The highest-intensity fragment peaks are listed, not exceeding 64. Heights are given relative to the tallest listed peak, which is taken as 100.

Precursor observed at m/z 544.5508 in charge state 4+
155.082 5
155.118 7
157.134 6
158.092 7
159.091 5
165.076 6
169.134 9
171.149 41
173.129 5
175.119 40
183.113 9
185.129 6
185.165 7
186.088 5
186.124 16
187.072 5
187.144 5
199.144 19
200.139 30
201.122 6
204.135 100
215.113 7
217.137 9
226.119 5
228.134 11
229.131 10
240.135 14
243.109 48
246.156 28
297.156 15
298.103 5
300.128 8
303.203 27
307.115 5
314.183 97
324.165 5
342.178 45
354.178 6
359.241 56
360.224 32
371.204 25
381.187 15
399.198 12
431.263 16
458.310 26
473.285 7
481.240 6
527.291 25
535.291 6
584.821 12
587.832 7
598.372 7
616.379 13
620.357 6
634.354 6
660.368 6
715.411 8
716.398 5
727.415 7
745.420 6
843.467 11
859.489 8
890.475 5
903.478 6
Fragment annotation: 158.092 -> y1-NH3, 171.149 -> a2, 175.119 -> y1, 199.144 -> b2, 229.131 -> y2-NH3, 246.156 -> y2, 359.241 -> y3, 458.310 -> y4, 527.291 -> int. ERIQ, 584.821 -> b10++, 598.372 -> y6-H2O, 616.379 -> y6, 634.354 -> b11++, 727.415 -> y7-H2O, 745.420 -> y7, 890.475 -> y8-H2O
Rank 1: VVEGEKERIQVYEGTVIAR
Match confidence: 99%
Other possibilities: none in contention
Modifications: none
Elemental formula: C95H159N27O31
Bond coverage: 9 of 18
Source protein: Large ribosomal subunit protein bL19 (rplS, A0A0K2GG95)
Residues: 31-49
Protein's organism: Nitrospira moscoviensis
Measured neutral mass: 2174.174 Da

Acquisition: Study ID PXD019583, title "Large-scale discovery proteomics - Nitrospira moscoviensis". Biological source: Nitrospira moscoviensis. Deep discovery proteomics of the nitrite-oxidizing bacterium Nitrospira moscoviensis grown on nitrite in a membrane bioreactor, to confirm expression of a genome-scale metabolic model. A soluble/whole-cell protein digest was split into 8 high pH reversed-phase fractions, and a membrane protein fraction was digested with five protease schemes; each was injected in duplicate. Enzyme used for proteolysis: trypsin. The mass spectrometer was Q Exactive.